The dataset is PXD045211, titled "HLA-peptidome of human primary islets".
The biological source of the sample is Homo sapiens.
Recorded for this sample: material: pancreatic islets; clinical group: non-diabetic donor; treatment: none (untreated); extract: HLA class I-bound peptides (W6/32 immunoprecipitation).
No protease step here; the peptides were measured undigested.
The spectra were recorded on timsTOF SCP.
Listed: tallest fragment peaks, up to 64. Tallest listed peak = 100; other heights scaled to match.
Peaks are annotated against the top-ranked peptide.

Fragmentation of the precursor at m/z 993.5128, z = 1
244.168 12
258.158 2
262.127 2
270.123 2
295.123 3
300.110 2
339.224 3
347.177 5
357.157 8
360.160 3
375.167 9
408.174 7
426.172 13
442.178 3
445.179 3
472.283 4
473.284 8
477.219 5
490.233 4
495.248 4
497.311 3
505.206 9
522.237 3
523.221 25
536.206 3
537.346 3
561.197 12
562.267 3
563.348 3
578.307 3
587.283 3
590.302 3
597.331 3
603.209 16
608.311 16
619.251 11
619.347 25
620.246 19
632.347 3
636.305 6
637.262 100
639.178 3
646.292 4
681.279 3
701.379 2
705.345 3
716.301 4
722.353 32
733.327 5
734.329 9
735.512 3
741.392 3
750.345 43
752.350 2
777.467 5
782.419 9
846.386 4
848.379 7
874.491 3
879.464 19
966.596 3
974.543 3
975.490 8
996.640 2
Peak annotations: 244.168 = y2+ +PK, 472.283 = y4+ +DI, 619.347 = y5+ +F, 782.419 = y6+ +Y, 879.464 = y7+ +P, 375.167 = b3+ +NPY, 522.237 = b4+ +F, 637.262 = b5+ +D, 750.345 = b6+ +I, 505.206 = b4-NH3+, 619.251 = b5-H2O+, 620.246 = b5-NH3+, 733.327 = b6-NH3+, 347.177 = a3+, 722.353 = a6+, 975.490 = p-H2O+, 426.172 = int YFD, 523.221 = int PYFD, 636.305 = int PYFDI
Assignment: NPYFDIPK
P(correct): 0.99
Modifications: none | Molecular formula: C48H68N10O13 | Bond coverage: 6 of 7 | Protein match: Unconventional myosin-VI (MYO6, Q9UM54) | Location: 98-105 | Residues the ladder does not order: P7-K8